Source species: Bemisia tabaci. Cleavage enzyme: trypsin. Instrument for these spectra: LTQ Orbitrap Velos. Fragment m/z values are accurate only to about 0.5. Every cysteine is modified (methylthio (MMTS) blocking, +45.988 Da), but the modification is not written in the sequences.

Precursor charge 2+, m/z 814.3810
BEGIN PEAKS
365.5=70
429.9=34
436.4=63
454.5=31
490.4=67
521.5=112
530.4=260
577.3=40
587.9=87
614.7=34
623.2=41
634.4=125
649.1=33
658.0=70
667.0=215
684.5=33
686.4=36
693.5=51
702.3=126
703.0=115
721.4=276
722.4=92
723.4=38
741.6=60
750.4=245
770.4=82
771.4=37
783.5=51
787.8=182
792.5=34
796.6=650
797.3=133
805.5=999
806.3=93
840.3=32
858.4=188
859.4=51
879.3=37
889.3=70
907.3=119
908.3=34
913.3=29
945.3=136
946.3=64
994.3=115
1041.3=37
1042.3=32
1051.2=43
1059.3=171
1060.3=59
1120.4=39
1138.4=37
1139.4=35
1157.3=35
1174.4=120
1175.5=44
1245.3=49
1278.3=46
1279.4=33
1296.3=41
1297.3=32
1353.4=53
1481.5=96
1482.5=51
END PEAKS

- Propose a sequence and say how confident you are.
  1. [Gln->pyro-Glu]-QIASADNSHSGSGTGKK 0.90

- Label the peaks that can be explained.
  * 490.4 = y5
* 530.4 = y11^2
* 577.3 = y6
* 587.9 = y12^2
* 623.2 = y13^2
* 634.4 = y7
* 667.0 = y14^2
* 702.3 = y15^2
* 721.4 = y8
* 722.4 = y8 M+1
* 770.4 = b8
* 771.4 = b8 M+1
* 805.5 = parent-H2O^2
* 840.3 = y9-H2O
* 858.4 = y9
* 859.4 = y9 M+1
* 879.3 = a9
* 889.3 = b9-H2O
* 907.3 = b9
* 908.3 = b9 M+1
* 945.3 = y10
* 946.3 = y10 M+1
* 994.3 = b10
* 1041.3 = y11-H2O
* 1051.2 = b11
* 1059.3 = y11
* 1060.3 = y11 M+1
* 1120.4 = b12-H2O
* 1138.4 = b12
* 1157.3 = y12-NH3
* 1174.4 = y12
* 1175.5 = y12 M+1
* 1245.3 = y13
* 1278.3 = b14-H2O
* 1296.3 = b14
* 1297.3 = b14 M+1
* 1353.4 = b15
* 1481.5 = b16
* 1482.5 = b16 M+1

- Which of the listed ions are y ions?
  y5, y6, y7, y8, y9, y10, y11, y12, y13, y14 and y15.

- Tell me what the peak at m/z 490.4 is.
  The peak at m/z 490.4 is the ion y5, which here means the last 5 residues (GTGKK), charge 1+.

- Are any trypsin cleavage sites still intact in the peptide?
  No cut occurred after K16, so the count is 1.

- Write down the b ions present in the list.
  b8, b9, b10, b11, b12, b14, b15 and b16.